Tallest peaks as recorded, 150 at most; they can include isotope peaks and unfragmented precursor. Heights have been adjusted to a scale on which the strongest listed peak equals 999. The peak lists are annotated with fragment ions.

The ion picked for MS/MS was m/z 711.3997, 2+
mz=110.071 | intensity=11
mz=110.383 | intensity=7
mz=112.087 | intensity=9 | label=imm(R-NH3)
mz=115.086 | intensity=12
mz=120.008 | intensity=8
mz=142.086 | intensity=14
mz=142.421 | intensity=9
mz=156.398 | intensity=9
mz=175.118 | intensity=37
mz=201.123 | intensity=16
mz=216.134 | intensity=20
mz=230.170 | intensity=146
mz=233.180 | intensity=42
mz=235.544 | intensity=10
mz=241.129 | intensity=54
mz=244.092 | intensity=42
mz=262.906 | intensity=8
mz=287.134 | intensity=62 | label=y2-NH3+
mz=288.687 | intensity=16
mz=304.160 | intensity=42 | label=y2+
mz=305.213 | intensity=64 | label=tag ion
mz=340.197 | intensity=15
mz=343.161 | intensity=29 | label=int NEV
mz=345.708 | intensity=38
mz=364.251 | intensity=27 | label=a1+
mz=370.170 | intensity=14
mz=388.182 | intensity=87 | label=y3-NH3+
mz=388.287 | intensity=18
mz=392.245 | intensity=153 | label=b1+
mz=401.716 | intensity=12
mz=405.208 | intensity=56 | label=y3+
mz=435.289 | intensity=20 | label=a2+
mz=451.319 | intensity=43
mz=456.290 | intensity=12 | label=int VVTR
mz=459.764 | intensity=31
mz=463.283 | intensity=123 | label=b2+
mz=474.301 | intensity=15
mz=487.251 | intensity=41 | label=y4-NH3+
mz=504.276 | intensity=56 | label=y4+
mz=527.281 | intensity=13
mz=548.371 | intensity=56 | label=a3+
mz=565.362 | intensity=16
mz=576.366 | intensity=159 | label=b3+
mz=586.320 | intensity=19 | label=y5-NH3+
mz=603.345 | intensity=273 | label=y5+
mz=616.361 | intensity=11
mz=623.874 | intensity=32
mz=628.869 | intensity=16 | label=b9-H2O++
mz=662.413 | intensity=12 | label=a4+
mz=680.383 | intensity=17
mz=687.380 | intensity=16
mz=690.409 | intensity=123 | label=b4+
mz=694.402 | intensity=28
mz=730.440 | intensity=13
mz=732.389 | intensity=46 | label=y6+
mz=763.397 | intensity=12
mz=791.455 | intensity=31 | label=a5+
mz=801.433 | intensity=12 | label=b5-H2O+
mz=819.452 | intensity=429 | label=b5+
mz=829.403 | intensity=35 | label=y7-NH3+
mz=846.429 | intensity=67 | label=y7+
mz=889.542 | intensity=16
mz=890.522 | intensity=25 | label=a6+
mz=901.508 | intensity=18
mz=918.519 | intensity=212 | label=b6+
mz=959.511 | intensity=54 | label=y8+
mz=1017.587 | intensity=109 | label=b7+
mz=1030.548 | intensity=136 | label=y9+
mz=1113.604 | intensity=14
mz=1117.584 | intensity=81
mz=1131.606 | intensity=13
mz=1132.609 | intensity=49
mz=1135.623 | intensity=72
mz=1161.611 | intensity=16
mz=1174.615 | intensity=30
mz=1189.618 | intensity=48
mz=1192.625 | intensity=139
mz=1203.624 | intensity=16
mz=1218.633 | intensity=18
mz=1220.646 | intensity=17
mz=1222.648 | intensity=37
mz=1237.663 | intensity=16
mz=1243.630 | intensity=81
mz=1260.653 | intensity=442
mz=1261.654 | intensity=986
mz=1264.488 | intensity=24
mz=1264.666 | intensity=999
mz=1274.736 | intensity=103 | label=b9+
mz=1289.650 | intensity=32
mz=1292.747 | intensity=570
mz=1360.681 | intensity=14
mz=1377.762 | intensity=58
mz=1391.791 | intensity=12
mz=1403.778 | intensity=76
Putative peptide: (+304.21)-SAINEVVTRE, almost certain, 99%
Elemental formula: C54[13C]7H105N15[15N]2O21; Precursor error: +0.1 ppm; Explained intensity: 36%; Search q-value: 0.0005; Protein match: Large ribosomal subunit protein eL31 (Rpl31, P62900); Position in protein: 15-24; Species: Mus musculus; Cleavage: one end was not made by the enzyme; Residues whose order the peaks leave open: none

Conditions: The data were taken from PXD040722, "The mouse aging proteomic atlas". Sample: Mus musculus. Sample details: strain: C57BL/6J; genotype: wild type; mixed in run: ages 6, 15, 24 and 30 months. The digestion used trypsin. The instrument in this experiment was Orbitrap Fusion Lumos.